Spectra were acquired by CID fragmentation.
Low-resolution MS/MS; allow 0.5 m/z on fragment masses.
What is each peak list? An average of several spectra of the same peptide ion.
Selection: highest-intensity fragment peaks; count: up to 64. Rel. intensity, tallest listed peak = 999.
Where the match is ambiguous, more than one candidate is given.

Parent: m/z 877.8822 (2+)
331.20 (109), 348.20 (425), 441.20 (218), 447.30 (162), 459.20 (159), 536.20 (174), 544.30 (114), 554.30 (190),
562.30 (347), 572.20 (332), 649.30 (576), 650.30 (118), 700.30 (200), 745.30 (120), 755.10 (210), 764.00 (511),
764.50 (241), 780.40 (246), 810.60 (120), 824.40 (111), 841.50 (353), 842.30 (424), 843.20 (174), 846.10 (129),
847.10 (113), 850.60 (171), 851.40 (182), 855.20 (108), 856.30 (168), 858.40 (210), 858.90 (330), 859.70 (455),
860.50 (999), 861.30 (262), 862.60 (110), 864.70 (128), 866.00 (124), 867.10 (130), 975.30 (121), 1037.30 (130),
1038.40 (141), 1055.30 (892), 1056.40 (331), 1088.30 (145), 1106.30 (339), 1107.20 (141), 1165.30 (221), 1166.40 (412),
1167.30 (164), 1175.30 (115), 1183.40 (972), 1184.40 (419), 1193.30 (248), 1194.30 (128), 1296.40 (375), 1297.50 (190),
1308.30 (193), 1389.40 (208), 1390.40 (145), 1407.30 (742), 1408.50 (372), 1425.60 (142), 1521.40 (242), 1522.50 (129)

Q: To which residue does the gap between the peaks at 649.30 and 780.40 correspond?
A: The peaks are 131.10 apart, matching methionine (M) with residue mass 131.04.

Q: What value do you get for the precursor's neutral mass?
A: 1753.750 Da, where the mass equals 2 times (m/z − 1.00728).

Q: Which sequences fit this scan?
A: DLTEIQC[+57.0215]DMSDVNSK
Est. probability: 99%

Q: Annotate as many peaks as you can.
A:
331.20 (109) n/a, 348.20 (425) y3, 441.20 (218) b4-H2O, 447.30 (162) y4, 459.20 (159) b4, 536.20 (174) n/a, 544.30 (114) a5 or y5-H2O, 554.30 (190) b5-H2O,
562.30 (347) y5, 572.20 (332) b5, 649.30 (576) y6, 650.30 (118) y6 M+1, 700.30 (200) b6, 745.30 (120) n/a, 755.10 (210) n/a, 764.00 (511) y13++,
764.50 (241) n/a, 780.40 (246) y7, 810.60 (120) n/a, 824.40 (111) n/a, 841.50 (353) n/a, 842.30 (424) b7-H2O, 843.20 (174) b7-H2O M+1, 846.10 (129) n/a,
847.10 (113) n/a, 850.60 (171) n/a, 851.40 (182) n/a, 855.20 (108) n/a, 856.30 (168) n/a, 858.40 (210) n/a, 858.90 (330) n/a, 859.70 (455) n/a,
860.50 (999) b7, 861.30 (262) n/a, 862.60 (110) n/a, 864.70 (128) n/a, 866.00 (124) n/a, 867.10 (130) n/a, 975.30 (121) b8, 1037.30 (130) y9-H2O,
1038.40 (141) y9-NH3, 1055.30 (892) y9, 1056.40 (331) y9 M+1, 1088.30 (145) b9-H2O, 1106.30 (339) b9, 1107.20 (141) b9 M+1, 1165.30 (221) y10-H2O or a10, 1166.40 (412) n/a,
1167.30 (164) n/a, 1175.30 (115) b10-H2O, 1183.40 (972) y10, 1184.40 (419) y10 M+1, 1193.30 (248) b10, 1194.30 (128) b10 M+1, 1296.40 (375) y11, 1297.50 (190) y11 M+1,
1308.30 (193) b11, 1389.40 (208) b12-H2O, 1390.40 (145) b12-H2O M+1, 1407.30 (742) b12, 1408.50 (372) b12 M+1, 1425.60 (142) y12, 1521.40 (242) b13, 1522.50 (129) b13 M+1